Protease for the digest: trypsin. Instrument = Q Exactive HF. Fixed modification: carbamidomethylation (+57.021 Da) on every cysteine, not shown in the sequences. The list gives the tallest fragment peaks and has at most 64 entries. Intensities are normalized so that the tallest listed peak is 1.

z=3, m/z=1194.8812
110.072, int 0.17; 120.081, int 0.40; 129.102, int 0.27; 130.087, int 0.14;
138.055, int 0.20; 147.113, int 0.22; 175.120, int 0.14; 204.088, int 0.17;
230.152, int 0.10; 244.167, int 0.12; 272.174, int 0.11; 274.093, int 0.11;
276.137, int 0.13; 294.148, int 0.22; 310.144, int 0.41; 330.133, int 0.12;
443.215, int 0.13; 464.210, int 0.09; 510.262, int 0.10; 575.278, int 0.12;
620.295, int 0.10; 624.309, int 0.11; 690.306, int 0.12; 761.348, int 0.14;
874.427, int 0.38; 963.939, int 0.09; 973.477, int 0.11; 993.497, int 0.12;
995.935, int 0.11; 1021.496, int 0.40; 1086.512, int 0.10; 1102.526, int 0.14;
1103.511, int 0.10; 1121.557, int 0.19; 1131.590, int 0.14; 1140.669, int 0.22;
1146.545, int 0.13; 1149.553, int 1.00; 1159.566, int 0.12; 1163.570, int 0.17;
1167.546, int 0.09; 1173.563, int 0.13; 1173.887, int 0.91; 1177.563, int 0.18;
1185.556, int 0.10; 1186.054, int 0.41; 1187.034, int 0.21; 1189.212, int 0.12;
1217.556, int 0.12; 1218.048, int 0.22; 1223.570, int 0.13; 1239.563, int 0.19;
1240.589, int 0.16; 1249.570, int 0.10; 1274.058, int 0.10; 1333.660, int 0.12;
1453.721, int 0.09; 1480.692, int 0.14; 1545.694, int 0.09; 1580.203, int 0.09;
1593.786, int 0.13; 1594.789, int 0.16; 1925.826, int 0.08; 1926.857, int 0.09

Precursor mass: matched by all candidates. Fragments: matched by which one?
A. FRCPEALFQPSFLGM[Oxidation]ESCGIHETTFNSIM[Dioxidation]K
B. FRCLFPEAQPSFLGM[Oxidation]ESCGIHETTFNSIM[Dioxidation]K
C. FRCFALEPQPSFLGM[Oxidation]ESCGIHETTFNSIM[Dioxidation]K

Selected: A, FRCPEALFQPSFLGM[Oxidation]ESCGIHETTFNSIM[Dioxidation]K. The number of matched b and y ions is 21 for A, 18 for B and 18 for C.

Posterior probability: 90%
Fragment matches:
y1	147.113
y2	310.144
y4	510.262
y5	624.309
y8	973.477
y9	1102.526
y10	1239.563
y10 2+	620.295
y21 2+	1217.556
b3	464.210
b5	690.306
b6	761.348
b7	874.427
b8	1021.496
b9	1149.553
b9 2+	575.278
b11	1333.660
b12	1480.692
b13	1593.786
b16	1926.857
b16 2+	963.939
y1-H2O	129.102
y1-NH3	130.087
a8	993.497
a9	1121.557
parent-NH3 3+	1189.212
int FQ	276.137
H immonium	110.072
F immonium	120.081
y21 2+ isotope	1218.048
b13 isotope	1594.789